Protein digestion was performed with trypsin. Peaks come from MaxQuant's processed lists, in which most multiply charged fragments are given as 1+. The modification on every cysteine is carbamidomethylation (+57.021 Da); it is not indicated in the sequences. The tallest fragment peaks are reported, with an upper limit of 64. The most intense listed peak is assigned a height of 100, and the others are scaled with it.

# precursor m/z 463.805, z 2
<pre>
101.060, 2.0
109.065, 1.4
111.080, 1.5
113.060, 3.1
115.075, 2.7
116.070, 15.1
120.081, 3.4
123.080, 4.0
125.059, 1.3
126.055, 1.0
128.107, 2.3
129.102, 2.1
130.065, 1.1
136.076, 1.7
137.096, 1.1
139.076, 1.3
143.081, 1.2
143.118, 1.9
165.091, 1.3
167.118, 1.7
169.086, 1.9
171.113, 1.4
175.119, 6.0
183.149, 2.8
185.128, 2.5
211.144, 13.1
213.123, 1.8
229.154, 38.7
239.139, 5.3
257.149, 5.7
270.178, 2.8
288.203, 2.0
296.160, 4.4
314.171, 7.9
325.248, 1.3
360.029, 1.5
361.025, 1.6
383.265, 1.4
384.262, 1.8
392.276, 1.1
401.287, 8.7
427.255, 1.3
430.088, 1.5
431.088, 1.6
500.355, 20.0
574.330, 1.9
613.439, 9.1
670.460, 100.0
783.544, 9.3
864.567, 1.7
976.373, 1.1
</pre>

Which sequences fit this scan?
[+42.0106]-ASLIVLLR [99%]

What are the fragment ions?
- y4, 500.36
- y5, 613.44
- y3, 401.29
- b3, 314.17
- y1, 175.12
- b3-H2O, 296.16
- y2, 288.20
- y3-NH3, 384.26
- b4, 427.26

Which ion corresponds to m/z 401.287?
It is y3 at m/z 401.287: the last 3 residues (LLR), charge 1+.